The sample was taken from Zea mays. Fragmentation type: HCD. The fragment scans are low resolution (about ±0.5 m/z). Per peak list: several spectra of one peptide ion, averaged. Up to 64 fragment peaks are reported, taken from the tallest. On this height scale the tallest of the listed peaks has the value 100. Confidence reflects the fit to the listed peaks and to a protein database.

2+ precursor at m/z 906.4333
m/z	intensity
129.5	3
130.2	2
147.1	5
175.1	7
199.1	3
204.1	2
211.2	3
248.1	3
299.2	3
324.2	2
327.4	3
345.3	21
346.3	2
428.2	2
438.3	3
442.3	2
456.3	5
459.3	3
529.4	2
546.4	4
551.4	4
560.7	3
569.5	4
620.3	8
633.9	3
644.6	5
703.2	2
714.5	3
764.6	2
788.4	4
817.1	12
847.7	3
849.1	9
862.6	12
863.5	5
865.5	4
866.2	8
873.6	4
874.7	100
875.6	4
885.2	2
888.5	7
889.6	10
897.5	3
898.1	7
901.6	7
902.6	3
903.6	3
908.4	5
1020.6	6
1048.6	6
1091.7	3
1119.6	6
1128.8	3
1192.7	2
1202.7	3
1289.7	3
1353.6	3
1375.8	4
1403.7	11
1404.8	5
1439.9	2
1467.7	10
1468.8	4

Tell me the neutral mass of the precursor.
1810.852 Da, calculated as (m/z − 1.00728) × 2.

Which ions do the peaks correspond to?
- y3+, 345.3
- b14+, 1467.7
- y16++, 849.1
- b6+, 620.3
- b9+, 901.6
- a2+, 175.1
- b10+, 1048.6
- b11+, 1119.6
- a10+, 1020.6
- y1+, 147.1
- y8++, 456.3
- b14+ M+1, 1468.8
- b8+, 788.4
- y5+, 546.4
- precursor-H2O++, 897.5
- b9+ M+1, 902.6
- y2+, 248.1
- a11+, 1091.7
- y4+, 459.3
- b13+, 1353.6
- y11+, 1192.7
- y4-NH3+, 442.3
- y1-NH3+, 130.2
- y5-NH3+, 529.4

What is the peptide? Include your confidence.
DSSSSRPAIFAM[Oxidation]SNPTK
Probability: 99%

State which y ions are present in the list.
y1, y2, y3, y4, y5, y8, y11 and y16.

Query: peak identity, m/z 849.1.
You are looking at y16++ at m/z 849.1, which corresponds to the last 16 residues (SSSSRPAIFAMSNPTK), charge 2+.

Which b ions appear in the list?
b6, b8, b9, b10, b11, b13 and b14.